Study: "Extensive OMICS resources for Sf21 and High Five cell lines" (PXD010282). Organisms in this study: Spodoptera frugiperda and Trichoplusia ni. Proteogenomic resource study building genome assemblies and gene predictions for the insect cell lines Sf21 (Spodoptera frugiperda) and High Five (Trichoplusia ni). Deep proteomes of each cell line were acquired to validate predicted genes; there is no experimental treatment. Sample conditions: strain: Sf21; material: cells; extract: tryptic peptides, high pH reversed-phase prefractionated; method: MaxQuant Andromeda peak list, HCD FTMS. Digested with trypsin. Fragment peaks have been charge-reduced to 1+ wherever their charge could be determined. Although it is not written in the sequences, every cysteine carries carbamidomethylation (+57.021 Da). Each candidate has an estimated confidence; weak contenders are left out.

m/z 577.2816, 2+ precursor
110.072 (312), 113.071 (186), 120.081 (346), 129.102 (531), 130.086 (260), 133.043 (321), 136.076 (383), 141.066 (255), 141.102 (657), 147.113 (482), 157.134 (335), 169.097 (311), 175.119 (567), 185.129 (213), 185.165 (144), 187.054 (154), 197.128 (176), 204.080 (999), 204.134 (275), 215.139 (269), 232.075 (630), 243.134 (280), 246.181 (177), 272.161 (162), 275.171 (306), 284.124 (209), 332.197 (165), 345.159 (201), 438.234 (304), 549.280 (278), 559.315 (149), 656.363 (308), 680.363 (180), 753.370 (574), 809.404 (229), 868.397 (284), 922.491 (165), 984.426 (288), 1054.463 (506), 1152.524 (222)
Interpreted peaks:
147.113: y(1)
204.134: y(2)
275.171: y(3)
438.234: y(4)
680.363: y(6)
809.404: y(7)
922.491: y(8)
232.075: b(2)
345.159: b(3)
129.102: y(1)-H2O
130.086: y(1)-NH3
133.043: a(1)
204.080: a(2)
136.076: imm(Y)
Best match: CAIELEYAGK (prob. 0.99)
Molecular formula: C50H80N12O17S; Monoisotopic mass: 1152.5485 Da; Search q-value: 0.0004; Observed mass: 1152.549 Da; Stretches of unproven order: C1-A2, L5-E6